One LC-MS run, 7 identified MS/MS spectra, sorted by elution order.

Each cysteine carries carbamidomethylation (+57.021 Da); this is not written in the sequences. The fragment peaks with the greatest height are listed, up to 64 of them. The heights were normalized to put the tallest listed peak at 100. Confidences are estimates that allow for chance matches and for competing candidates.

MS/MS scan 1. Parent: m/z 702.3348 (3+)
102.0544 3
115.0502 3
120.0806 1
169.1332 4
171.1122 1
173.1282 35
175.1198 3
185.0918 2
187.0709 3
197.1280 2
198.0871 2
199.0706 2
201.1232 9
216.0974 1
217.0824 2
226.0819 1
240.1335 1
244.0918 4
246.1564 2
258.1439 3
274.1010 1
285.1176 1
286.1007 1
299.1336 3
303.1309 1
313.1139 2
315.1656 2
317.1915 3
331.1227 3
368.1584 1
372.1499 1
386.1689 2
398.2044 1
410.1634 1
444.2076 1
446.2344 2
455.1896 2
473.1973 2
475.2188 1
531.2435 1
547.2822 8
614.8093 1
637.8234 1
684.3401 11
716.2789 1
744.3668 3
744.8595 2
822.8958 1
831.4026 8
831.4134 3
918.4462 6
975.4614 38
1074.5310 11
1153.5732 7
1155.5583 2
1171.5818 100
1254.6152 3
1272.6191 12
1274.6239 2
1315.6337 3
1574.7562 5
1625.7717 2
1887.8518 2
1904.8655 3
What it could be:
* SLGGESSGGTTPVGSFHTEAAR (confident, 99%)
Matched peaks: [(1171.5818, "y11"), (975.4614, "y9"), (173.1282, "a2"), (1272.6191, "y12"), (684.3401, "y6"), (1074.5310, "y10"), (201.1232, "b2"), (831.4026, "y17²⁺"), (547.2822, "y5"), (1153.5732, "y11-H2O"), (918.4462, "y8"), (1574.7562, "y16"), (244.0918, "internal GGE"), (169.1332, "internal PV-CO"), (175.1198, "y1"), (317.1915, "y3"), (744.3668, "y15²⁺"), (258.1439, "b3"), (1904.8655, "y20"), (115.0502, "internal GG"), (102.0544, "imm(E)"), (831.4134, "y7"), (331.1227, "internal GGES"), (187.0709, "internal GE"), (1254.6152, "y12-H2O"), (446.2344, "y4"), (1887.8518, "y20-NH3"), (315.1656, "b4"), (197.1280, "internal PV"), (199.0706, "internal ES-H2O"), (246.1564, "y2"), (217.0824, "internal ES"), (198.0871, "internal GGT-H2O"), (216.0974, "internal GGT"), (444.2076, "b5"), (171.1122, "internal LG"), (368.1584, "internal HTE"), (531.2435, "b6"), (120.0806, "imm(F)"), (226.0819, "internal GGE-H2O"), (240.1335, "b3-H2O"), (274.1010, "internal GES"), (303.1309, "internal SGGT")]

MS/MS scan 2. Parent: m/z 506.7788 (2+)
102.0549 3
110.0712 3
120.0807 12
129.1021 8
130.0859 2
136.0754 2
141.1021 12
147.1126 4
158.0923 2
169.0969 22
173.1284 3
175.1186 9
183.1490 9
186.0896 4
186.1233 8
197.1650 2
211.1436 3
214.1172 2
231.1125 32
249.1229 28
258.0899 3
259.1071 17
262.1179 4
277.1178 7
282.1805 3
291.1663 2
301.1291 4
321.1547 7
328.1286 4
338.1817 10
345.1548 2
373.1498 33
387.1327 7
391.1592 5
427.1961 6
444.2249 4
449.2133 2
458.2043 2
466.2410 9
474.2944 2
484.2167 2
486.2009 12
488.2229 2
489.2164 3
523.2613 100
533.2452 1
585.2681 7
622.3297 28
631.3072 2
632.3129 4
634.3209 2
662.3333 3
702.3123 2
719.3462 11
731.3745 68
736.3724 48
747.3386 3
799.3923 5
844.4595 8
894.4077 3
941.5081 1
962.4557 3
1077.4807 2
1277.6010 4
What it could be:
* APIPCEVVK (confident, 99%)
Matched peaks: [(731.3745, "y6"), (169.0969, "b2"), (141.1021, "a2"), (129.1021, "y1-H2O"), (844.4595, "y7"), (147.1126, "y1"), (102.0549, "imm(E)"), (282.1805, "b3"), (634.3209, "y5"), (130.0859, "y1-NH3"), (474.2944, "y4"), (941.5081, "y8")]
Probable second peptide in the scan: EFNVGQYR (2+, m/z 506.75): y1 175.1186, b2 277.1178, y2 338.1817, b3 391.1592, y3 466.2410, y4 523.2613, y5 622.3297, y6 736.3724

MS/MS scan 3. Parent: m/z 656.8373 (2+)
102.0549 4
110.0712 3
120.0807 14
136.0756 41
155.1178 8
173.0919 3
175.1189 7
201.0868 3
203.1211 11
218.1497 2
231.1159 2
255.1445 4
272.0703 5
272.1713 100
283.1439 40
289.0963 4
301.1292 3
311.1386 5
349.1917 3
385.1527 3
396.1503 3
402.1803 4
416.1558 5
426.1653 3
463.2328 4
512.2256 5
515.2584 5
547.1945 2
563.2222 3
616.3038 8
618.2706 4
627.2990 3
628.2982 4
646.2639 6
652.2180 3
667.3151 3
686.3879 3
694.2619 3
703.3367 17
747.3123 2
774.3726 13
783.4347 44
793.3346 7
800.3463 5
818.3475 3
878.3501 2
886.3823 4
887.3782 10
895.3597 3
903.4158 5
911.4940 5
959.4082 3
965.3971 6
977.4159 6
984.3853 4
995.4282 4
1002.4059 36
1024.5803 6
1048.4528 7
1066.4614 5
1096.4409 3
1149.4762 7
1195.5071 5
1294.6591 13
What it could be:
* QCLQPPEATLR (confident, 99%)
Matched peaks: [(783.4347, "y7"), (175.1189, "y1"), (1024.5803, "y9"), (512.2256, "b4-H2O"), (272.0703, "b2-NH3"), (911.4940, "y8"), (402.1803, "b3"), (289.0963, "b2"), (102.0549, "imm(E)"), (686.3879, "y6"), (385.1527, "b3-NH3")]

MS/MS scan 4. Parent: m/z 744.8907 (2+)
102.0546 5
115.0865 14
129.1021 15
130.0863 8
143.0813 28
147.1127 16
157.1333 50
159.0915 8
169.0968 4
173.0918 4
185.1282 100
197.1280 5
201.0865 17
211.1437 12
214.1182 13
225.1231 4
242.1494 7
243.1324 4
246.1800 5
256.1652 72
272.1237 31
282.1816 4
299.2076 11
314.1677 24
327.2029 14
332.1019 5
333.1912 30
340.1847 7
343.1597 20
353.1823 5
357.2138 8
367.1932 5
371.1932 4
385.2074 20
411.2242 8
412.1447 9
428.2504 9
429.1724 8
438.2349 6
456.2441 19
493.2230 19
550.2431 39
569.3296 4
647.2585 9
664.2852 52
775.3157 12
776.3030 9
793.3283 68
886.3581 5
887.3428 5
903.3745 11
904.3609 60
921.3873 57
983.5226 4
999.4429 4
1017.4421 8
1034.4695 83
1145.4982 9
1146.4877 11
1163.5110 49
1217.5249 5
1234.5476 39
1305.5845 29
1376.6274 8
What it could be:
* KLDQGNVLDMEVK (fairly confident, 90%)
Matched peaks: [(147.1127, "y1"), (129.1021, "y1-H2O"), (357.2138, "b3"), (130.0863, "y1-NH3"), (340.1847, "b3-NH3"), (246.1800, "y2"), (102.0546, "imm(E)"), (983.5226, "b9")]

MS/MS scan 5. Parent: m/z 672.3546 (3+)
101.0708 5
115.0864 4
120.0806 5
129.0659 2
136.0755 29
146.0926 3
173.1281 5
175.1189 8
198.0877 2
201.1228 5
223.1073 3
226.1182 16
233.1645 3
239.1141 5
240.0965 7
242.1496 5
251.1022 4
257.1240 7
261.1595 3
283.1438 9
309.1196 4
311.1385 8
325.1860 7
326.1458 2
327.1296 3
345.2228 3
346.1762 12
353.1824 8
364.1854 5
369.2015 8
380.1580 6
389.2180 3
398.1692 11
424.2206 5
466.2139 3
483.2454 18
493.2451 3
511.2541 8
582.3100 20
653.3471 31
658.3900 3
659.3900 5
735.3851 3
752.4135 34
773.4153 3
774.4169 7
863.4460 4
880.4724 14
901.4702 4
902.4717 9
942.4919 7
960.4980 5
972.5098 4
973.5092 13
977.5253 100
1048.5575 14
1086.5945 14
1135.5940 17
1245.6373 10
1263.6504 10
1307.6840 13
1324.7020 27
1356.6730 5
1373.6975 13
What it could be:
* LSYFLQQSAPQVAVNGHR (confident, 99%)
Matched peaks: [(977.5253, "y9"), (752.4135, "y7"), (653.3471, "y6"), (136.0755, "imm(Y)"), (582.3100, "y5"), (483.2454, "y4"), (1135.5940, "b10"), (226.1182, "internal PQ"), (1048.5575, "y10"), (1373.6975, "y13-H2O"), (346.1762, "b3-H2O"), (398.1692, "internal SYF"), (1263.6504, "b11"), (1245.6373, "b11-H2O"), (283.1438, "y5-NH3²⁺"), (369.2015, "y3"), (311.1385, "internal YF"), (511.2541, "b4"), (175.1189, "y1"), (942.4919, "y17-H2O²⁺"), (325.1860, "internal PQV"), (380.1580, "internal SYF-H2O"), (201.1228, "b2"), (173.1281, "a2"), (242.1496, "internal LQ"), (101.0708, "imm(Q)"), (364.1854, "b3"), (960.4980, "y9-NH3"), (120.0806, "imm(F)"), (424.2206, "internal YFL"), (251.1022, "internal SY"), (493.2451, "b4-H2O"), (233.1645, "internal FL-CO"), (389.2180, "internal FLQ"), (261.1595, "internal FL"), (223.1073, "internal SY-CO"), (466.2139, "y4-NH3")]
Probable second peptide in the scan: QQLAQDALEGLR (2+, m/z 671.36): b2 257.1240, y3 345.2228, y6 658.3900, y7 773.4153, y8 901.4702, y9 972.5098

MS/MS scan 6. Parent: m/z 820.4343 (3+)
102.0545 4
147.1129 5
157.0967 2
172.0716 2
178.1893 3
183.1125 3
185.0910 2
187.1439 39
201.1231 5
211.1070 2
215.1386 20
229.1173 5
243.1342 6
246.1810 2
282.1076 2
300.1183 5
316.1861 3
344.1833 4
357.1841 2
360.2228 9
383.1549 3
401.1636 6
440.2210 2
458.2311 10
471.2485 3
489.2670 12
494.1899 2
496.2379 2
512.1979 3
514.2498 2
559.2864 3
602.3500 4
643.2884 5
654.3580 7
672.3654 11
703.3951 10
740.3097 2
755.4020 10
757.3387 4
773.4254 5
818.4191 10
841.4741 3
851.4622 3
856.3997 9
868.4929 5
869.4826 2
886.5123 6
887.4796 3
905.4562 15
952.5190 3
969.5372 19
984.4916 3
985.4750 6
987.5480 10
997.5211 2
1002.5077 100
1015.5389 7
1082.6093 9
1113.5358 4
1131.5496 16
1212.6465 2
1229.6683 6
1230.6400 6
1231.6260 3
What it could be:
* SLEDLLSEKQESLEKQINDLK (fairly confident, 90%)
Matched peaks: [(969.5372, "y8-H2O"), (489.2670, "y4"), (987.5480, "y8"), (1082.6093, "y9-H2O"), (1015.5389, "b9"), (201.1231, "b2"), (147.1129, "y1"), (602.3500, "y5"), (102.0545, "imm(E)"), (183.1125, "b2-H2O"), (841.4741, "y7-NH3"), (851.4622, "y14²⁺"), (997.5211, "b9-H2O")]

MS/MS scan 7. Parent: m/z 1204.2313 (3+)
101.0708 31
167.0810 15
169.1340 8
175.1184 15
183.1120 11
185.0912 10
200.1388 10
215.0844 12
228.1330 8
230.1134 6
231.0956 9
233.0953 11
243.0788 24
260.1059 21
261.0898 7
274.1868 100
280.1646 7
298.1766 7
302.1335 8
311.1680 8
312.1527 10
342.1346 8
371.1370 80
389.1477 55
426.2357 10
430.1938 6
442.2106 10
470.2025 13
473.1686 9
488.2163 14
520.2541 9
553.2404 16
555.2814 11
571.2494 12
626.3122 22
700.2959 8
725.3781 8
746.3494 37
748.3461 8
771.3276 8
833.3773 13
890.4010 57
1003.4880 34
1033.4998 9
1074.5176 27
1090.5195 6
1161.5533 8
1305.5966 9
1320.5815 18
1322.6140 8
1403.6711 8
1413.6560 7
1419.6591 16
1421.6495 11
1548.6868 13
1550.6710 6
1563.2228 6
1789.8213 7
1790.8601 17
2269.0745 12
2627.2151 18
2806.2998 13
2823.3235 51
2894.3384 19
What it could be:
* EMQVTEAPVTQEAVNGHGALEVDMALGSPEMDVR (fairly confident, 90%)
Matched peaks: [(274.1868, "y2"), (371.1370, "b3-H2O"), (890.4010, "y8"), (389.1477, "b3"), (746.3494, "y6"), (1003.4880, "y9"), (101.0708, "imm(Q)"), (1074.5176, "y10"), (243.0788, "b2-H2O"), (626.3122, "internal PVTQEA"), (260.1059, "internal MQ"), (1320.5815, "y12"), (1419.6591, "y13"), (167.0810, "internal SP-H2O"), (175.1184, "y1"), (488.2163, "b4"), (833.3773, "y7"), (470.2025, "b4-H2O"), (1548.6868, "y14"), (571.2494, "b5-H2O"), (233.0953, "a2"), (200.1388, "internal QV-CO"), (426.2357, "internal PVTQ"), (185.0912, "internal SP"), (473.1686, "internal PEMD"), (231.0956, "internal TE"), (520.2541, "y4"), (302.1335, "internal TEA"), (228.1330, "internal QV"), (771.3276, "b7-H2O"), (700.2959, "b6-H2O"), (280.1646, "internal PVT-H2O"), (261.0898, "b2"), (298.1766, "internal PVT"), (1789.8213, "y17"), (430.1938, "internal TQEA"), (230.1134, "internal TQ")]

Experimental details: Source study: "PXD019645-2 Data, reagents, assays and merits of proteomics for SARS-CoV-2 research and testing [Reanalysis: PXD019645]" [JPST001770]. The study provides deep-scale proteomes of cell lines used in SARS-CoV-2 research (Calu-3, Caco-2, ACE2-transfected A549 and Vero E6) and follows proteome changes in Vero E6 cells on viral infection. It also builds spectral libraries for DIA and PRM assays of SARS-CoV-2 proteins. The digest was prepared with trypsin. Instrument used: Orbitrap Fusion Lumos.